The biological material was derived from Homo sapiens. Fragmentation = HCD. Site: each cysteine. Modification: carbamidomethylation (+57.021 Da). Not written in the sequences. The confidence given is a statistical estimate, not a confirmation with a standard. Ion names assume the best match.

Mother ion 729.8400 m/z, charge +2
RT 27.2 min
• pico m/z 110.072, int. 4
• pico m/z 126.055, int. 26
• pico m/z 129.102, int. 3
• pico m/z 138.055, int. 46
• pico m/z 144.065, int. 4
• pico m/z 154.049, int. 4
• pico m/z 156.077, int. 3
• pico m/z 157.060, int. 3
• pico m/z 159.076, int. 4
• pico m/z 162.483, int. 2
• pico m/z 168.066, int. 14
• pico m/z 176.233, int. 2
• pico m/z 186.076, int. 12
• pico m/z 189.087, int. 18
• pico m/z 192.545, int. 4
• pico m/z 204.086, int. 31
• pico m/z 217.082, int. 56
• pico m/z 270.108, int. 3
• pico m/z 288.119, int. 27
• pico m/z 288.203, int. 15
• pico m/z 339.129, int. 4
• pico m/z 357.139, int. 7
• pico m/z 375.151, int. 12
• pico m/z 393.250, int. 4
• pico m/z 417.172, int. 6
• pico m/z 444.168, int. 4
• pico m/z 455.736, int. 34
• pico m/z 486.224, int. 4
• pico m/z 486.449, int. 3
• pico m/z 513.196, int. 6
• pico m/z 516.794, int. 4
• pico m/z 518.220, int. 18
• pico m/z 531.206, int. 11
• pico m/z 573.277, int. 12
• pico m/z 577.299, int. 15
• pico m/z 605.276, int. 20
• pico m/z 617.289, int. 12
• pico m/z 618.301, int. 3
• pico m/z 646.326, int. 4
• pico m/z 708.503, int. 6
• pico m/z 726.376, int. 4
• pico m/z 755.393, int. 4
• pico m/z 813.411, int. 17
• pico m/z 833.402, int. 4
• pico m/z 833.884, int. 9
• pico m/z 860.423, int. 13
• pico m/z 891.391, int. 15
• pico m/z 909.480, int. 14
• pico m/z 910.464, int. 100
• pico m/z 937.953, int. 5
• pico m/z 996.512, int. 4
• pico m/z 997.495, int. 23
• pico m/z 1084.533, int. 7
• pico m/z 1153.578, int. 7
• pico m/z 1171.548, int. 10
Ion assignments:
* 156.077 = y1
* 417.172 = y4
* 518.220 = y5
* 617.289 = y6
* 813.411 = y8
* 910.464 = y9
* 455.736 = y9^2+
* 997.495 = y10
* 1084.533 = y11
* 1171.548 = y12
* 217.082 = b2
* 288.119 = b3
* 375.151 = b4
* 270.108 = b3-18
* 357.139 = b4-18
* 444.168 = b5-18
* 531.206 = b6-18
* 189.087 = a2
* 159.076 = int(AS)
* 393.250 = int(PPVV)
* 110.072 = Imm-H
Interpretation: SEASSSPPVVTSSSH
Chance of being right: 0.99
Molecular formula: C59H95N17O26
Calculated mass: 1457.6634 Da
Explained intensity: 54%
Cleavages seen: 10 of 14
Protein: Transcription factor SOX-2 (SOX2, P48431)
Measured neutral mass: 1457.665 Da
Stretches of unproven order: S1-E2, P8-V9